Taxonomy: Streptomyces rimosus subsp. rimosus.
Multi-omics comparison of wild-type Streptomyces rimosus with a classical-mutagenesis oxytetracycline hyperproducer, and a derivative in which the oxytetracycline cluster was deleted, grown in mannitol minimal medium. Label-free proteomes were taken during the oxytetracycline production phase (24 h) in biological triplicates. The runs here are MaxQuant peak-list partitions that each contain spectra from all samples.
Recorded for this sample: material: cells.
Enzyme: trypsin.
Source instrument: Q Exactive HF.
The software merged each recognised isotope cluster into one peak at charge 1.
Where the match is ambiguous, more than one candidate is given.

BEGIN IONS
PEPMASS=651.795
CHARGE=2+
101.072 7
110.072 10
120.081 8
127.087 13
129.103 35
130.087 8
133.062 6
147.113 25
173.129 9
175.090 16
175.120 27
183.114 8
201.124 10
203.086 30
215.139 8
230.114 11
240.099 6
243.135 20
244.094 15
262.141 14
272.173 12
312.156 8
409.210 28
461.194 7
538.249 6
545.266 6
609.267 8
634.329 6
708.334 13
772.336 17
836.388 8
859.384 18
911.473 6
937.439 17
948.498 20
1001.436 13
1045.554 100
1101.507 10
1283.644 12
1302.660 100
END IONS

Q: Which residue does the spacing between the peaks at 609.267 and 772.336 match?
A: Gap of 163.069 observed, consistent with residue mass 163.063 for tyrosine (Y).

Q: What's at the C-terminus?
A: R, arginine.

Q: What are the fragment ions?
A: {"b2": 203.086, "y1": 175.120, "y8-CH4SO": 937.439, "y6": 772.336, "a2": 175.090, "y8": 1001.436, "y6-CH4SO": 708.334, "y7-CH4SO": 836.388, "y5": 609.267, "imm. Q": 101.072, "y5-CH4SO": 545.266}

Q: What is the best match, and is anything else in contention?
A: {"AMVTQYGM(+15.99)TER": 0.99}